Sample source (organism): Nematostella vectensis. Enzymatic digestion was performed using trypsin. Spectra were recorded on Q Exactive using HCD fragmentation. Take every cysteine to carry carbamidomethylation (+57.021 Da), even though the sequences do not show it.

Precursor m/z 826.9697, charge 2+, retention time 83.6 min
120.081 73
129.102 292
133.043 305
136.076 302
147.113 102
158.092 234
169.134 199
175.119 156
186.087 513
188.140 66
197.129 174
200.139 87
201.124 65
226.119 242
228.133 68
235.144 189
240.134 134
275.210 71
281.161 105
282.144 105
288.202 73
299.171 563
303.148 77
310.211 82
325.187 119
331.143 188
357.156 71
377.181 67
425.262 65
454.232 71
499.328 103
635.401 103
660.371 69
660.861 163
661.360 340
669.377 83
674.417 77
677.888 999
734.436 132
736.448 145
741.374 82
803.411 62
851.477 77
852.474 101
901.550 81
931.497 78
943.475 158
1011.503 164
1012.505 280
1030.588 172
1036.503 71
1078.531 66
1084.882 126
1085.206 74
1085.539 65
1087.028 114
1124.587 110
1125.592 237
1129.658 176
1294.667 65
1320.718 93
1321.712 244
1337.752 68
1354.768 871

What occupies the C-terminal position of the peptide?
Lysine, i.e. K.

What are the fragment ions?
- 147.11: y1 +K
- 275.21: y2 +K
- 674.42: y6
- 901.55: y8 +NI
- 1030.59: y9 +E
- 1129.66: y10 +V
- 1354.77: y12 +PQ
- 677.89: y12 2+
- 734.44: y13 2+ +L
- 186.09: b2 +NA
- 299.17: b3 +L
- 129.10: y1-H2O
- 1337.75: y12-NH3
- 669.38: y12-NH3 2+
- 281.16: b3-H2O
- 282.14: b3-NH3
- 158.09: a2
- 200.14: internal QV-CO
- 226.12: internal PQ
- 228.13: internal QV
- 325.19: internal PQV
- 454.23: internal PQVE

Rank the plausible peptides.
NALPQVENIVNSVKK, 0.99

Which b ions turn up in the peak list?
b2 and b3.